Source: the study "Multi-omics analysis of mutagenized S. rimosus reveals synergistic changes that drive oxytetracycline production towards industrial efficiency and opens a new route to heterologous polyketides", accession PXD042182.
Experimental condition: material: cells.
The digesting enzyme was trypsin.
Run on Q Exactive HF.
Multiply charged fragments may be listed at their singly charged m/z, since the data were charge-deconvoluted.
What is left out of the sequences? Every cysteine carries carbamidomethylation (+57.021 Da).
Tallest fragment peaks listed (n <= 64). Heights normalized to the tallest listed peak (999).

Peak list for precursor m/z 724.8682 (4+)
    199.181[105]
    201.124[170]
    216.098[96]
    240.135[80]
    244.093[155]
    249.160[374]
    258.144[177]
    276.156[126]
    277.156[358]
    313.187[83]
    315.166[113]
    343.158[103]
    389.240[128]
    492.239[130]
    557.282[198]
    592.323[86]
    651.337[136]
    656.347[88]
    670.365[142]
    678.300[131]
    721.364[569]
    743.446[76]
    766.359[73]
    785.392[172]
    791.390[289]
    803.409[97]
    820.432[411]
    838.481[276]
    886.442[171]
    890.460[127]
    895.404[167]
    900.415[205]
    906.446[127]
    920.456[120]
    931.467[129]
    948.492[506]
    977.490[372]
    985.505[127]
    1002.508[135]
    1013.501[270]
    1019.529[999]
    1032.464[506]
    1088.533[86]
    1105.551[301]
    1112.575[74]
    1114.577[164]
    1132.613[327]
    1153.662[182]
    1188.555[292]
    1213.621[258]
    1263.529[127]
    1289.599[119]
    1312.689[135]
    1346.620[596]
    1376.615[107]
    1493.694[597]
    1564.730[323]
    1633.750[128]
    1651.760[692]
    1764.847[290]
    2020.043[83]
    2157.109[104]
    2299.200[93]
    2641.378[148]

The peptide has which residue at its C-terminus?
That is lysine (K).

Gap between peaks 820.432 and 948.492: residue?
With a residue mass of 128.059, glutamine (Q) matches the gap of 128.060.

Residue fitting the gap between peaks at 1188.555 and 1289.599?
A residue mass of 101.048, that of threonine (T), matches the observed gap of 101.044.

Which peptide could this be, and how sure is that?
#1 ILHNNEVQALISAFGTGVHEDFDIEK - 0.99

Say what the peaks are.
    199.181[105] [a2]
    201.124[170] [int(IS)]
    216.098[96] [int(GTG)]
    240.135[80] [?]
    244.093[155] [int(NE)]
    249.160[374] [?]
    258.144[177] [y2-H2O]
    276.156[126] [y2]
    277.156[358] [?]
    313.187[83] [int(QAL)]
    315.166[113] [int(GTGV)]
    343.158[103] [?]
    389.240[128] [y3]
    492.239[130] [?]
    557.282[198] [?]
    592.323[86] [b5]
    651.337[136] [y5]
    656.347[88] [?]
    670.365[142] [?]
    678.300[131] [?]
    721.364[569] [b6]
    743.446[76] [?]
    766.359[73] [y6]
    785.392[172] [?]
    791.390[289] [?]
    803.409[97] [b7-NH3]
    820.432[411] [b7]
    838.481[276] [?]
    886.442[171] [?]
    890.460[127] [?]
    895.404[167] [y7]
    900.415[205] [?]
    906.446[127] [?]
    920.456[120] [?]
    931.467[129] [b8-NH3]
    948.492[506] [b8]
    977.490[372] [?]
    985.505[127] [?]
    1002.508[135] [b9-NH3]
    1013.501[270] [?]
    1019.529[999] [b9]
    1032.464[506] [y8]
    1088.533[86] [?]
    1105.551[301] [?]
    1112.575[74] [?]
    1114.577[164] [?]
    1132.613[327] [b10]
    1153.662[182] [?]
    1188.555[292] [y10]
    1213.621[258] [?]
    1263.529[127] [?]
    1289.599[119] [y11]
    1312.689[135] [?]
    1346.620[596] [y12]
    1376.615[107] [?]
    1493.694[597] [y13]
    1564.730[323] [y14]
    1633.750[128] [y15-H2O]
    1651.760[692] [y15]
    1764.847[290] [y16]
    2020.043[83] [?]
    2157.109[104] [?]
    2299.200[93] [?]
    2641.378[148] [?]